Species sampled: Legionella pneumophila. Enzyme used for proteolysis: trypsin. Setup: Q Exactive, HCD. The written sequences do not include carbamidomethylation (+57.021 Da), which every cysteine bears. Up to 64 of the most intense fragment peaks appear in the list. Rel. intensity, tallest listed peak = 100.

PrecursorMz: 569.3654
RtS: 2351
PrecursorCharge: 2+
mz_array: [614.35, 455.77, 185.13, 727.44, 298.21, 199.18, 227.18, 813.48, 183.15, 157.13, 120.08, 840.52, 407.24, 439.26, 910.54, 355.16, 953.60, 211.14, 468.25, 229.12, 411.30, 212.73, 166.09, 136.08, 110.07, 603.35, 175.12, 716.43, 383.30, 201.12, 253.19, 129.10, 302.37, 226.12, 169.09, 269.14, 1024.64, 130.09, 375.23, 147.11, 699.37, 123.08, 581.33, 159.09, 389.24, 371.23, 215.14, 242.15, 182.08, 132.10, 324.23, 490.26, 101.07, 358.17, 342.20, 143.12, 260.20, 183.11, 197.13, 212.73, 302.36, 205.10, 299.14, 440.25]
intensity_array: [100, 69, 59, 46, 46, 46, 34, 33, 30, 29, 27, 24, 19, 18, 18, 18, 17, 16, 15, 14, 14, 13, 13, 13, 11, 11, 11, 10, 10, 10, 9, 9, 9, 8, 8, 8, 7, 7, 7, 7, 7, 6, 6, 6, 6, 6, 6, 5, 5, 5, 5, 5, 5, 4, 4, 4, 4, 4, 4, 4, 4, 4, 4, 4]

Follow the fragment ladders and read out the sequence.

From precursor m/z 569.3654 and charge 2+, the neutral mass comes to 1136.716 Da.

Starting from water plus a proton (19.018), the y series reads from the C-terminus:
y1 147.11: +128.09 = K
y2 260.20: +113.09 = L/I
y3 389.24: +129.04 = E
y5 614.35: +225.11 = possibly P + Q
y6 727.44: +113.09 = L/I
y7 840.52: +113.08 = L/I
y8 953.60: +113.08 = L/I
y9 1024.64: +71.04 = A
From the last y ion up to MH+: 113.08 = L/I

b series, read from the N-terminus, starting from a proton (1.007):
b2 185.13: +184.12 = possibly A + L/I
b3 298.21: +113.08 = L/I
b4 411.30: +113.09 = L/I

From these steps alone: LALLL<225.11>ELK. Leu and Ile weigh the same, so both are written L.

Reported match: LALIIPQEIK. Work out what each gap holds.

PQ accounts for the 225.11 gap (calc. 225.111).
The peptide's calculated mass is 1136.717 Da.

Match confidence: confident, 99%
Fragment ions: 147.11 is y1, 260.20 is y2, 389.24 is y3, 614.35 is y5, 727.44 is y6, 840.52 is y7, 953.60 is y8, 1024.64 is y9, 185.13 is b2, 298.21 is b3, 411.30 is b4, 129.10 is y1-H2O, 130.09 is y1-NH3, 371.23 is y3-H2O, 157.13 is a2, 383.30 is a4, 324.23 is IIP internal, 355.16 is PQE internal, 468.25 is IPQE internal, 101.07 is Q immonium